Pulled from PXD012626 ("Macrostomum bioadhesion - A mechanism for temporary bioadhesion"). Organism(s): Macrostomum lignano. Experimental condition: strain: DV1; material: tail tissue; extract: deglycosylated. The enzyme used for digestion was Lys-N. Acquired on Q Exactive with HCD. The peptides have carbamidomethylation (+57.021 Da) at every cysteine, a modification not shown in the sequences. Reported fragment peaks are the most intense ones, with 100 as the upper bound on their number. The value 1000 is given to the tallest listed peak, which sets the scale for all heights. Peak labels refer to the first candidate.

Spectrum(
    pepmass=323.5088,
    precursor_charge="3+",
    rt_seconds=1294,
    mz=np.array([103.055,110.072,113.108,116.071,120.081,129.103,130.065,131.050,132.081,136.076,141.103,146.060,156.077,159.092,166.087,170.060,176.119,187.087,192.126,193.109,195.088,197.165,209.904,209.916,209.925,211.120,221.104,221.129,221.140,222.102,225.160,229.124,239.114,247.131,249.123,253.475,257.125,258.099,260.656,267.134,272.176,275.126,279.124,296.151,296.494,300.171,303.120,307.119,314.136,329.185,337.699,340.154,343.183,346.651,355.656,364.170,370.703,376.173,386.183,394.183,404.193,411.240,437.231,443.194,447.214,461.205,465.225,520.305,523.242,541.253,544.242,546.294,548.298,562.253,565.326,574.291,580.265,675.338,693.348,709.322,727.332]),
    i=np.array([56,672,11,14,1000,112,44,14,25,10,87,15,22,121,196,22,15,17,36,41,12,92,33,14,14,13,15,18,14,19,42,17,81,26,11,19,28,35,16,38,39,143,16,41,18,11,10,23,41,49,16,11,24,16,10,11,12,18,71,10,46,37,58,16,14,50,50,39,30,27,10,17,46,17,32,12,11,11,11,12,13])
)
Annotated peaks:
120.081	imm(F)
110.072	imm(H)
166.087	y1
275.126	internal HH
159.092	imm(W)
239.114	internal HT
386.183	y3-18
437.231	internal IWH
461.205	internal WHH
404.193	y3
548.298	b4-17
225.160	b2-17
272.176	internal IW-28
267.134	y2
411.240	b3-17
565.326	b4
523.242	y4-18
541.253	y4
247.131	internal HH-28
343.183	b5-17^2+
376.173	internal HHT
562.253	internal WHHT
221.104	internal HT-18
211.120	internal HT-28
727.332	y5
709.322	y5-18
574.291	internal IWHH
249.123	y2-18
364.170	y5^2+
300.171	internal IW
Assignment: KIWHHTF (prob. 0.99)
Modifications: none; Molecular formula: C48H65N13O9; Theoretical neutral mass: 967.5028 Da; Precursor error: +1.8 ppm; Intensity explained: 69%; Bonds covered: 5 of 6; Observed mass: 967.505 Da